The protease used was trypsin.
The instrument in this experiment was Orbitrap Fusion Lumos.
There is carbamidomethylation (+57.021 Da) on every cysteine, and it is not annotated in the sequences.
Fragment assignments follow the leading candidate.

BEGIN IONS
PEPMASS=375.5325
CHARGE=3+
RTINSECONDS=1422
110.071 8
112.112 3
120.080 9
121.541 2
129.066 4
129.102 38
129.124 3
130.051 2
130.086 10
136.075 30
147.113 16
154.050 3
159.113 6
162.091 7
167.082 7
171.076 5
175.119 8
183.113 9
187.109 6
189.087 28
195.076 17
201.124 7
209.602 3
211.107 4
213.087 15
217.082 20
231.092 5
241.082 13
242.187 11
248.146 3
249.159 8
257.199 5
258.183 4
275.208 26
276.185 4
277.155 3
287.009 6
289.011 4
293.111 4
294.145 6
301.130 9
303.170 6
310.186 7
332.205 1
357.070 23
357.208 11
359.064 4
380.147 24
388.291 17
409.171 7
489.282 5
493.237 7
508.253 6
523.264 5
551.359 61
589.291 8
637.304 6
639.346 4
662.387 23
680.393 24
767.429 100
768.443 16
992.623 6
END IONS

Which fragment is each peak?
y(1) +K 147.11
y(2) +K 275.21
y(3) +L 388.29
y(4) +Y 551.36
y(5) +E 680.39
y(6) +S 767.43
y(1)-H2O 129.10
y(1)-NH3 130.09
y(2)-H2O 257.20
y(2)-NH3 258.18
y(5)-H2O 662.39
b(2)-H2O 241.08
int VS-CO 159.11
int VS 187.11
int SE-CO 189.09
int SE 217.08
int LK 242.19
int YL-CO 249.16
int YL 277.16
int EY 293.11
int SEY 380.15
imm Y 136.08

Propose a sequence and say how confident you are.
* EEVSEYLKK | 99%

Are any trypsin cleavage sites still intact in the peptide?
Yes, 1: after K8.

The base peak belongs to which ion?
The peak at m/z 767.429 is the ion y(6), which here means the last 6 residues (SEYLKK), charge 1+.